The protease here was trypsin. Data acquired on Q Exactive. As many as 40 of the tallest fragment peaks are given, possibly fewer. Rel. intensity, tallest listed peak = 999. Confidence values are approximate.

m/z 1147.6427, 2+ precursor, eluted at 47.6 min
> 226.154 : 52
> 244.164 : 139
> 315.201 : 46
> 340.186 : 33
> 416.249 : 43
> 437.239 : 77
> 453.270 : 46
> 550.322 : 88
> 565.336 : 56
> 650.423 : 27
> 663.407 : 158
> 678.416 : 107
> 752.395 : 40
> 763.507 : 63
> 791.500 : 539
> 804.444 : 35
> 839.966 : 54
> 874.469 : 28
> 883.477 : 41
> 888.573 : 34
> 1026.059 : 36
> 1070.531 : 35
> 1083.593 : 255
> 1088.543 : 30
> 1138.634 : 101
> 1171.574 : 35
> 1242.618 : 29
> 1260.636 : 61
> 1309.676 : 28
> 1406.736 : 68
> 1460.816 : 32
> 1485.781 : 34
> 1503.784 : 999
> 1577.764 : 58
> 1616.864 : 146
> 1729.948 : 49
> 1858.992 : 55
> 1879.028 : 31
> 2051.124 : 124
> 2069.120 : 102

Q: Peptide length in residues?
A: The peptide has 22 residues.

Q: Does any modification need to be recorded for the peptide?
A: No modification to report.

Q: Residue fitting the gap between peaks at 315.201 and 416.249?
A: Gap of 101.048 observed, consistent with residue mass 101.048 for threonine (T).

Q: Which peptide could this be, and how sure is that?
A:
#1 KPPIEILPPGMSSIFASITAPK | confident, 99%

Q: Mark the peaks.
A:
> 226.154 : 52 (b2)
> 244.164 : 139 (y2)
> 315.201 : 46 (y3)
> 340.186 : 33 (internal PIE)
> 416.249 : 43 (y4)
> 437.239 : 77 (internal PPIE)
> 453.270 : 46 (internal PIEI)
> 550.322 : 88 (internal PPIEI)
> 565.336 : 56 (b5)
> 650.423 : 27 (a6)
> 663.407 : 158 (internal PPIEIL)
> 678.416 : 107 (b6)
> 752.395 : 40 (y15^2)
> 763.507 : 63 (a7)
> 791.500 : 539 (b7)
> 804.444 : 35 (b15^2)
> 839.966 : 54 (b16^2)
> 874.469 : 28 (b17-18^2)
> 883.477 : 41 (b17^2)
> 888.573 : 34 (n/a)
> 1026.059 : 36 (b20^2)
> 1070.531 : 35 (n/a)
> 1083.593 : 255 (y21^2)
> 1088.543 : 30 (n/a)
> 1138.634 : 101 (precursor-18^2)
> 1171.574 : 35 (n/a)
> 1242.618 : 29 (n/a)
> 1260.636 : 61 (n/a)
> 1309.676 : 28 (y13)
> 1406.736 : 68 (y14)
> 1460.816 : 32 (b14)
> 1485.781 : 34 (y15-18)
> 1503.784 : 999 (y15)
> 1577.764 : 58 (n/a)
> 1616.864 : 146 (y16)
> 1729.948 : 49 (y17)
> 1858.992 : 55 (y18)
> 1879.028 : 31 (b18)
> 2051.124 : 124 (b20)
> 2069.120 : 102 (y20)

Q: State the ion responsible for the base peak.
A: The ion at m/z 1503.784 is y15, corresponding to the last 15 residues (PPGMSSIFASITAPK), charge 1+.

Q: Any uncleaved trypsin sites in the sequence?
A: No site was missed.

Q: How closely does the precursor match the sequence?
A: The m/z calculates to 1147.6451, so the error is -2.1 ppm.

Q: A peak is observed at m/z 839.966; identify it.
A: The ion b16^2 accounts for m/z 839.966: the first 16 residues (KPPIEILPPGMSSIFA), charge 2+.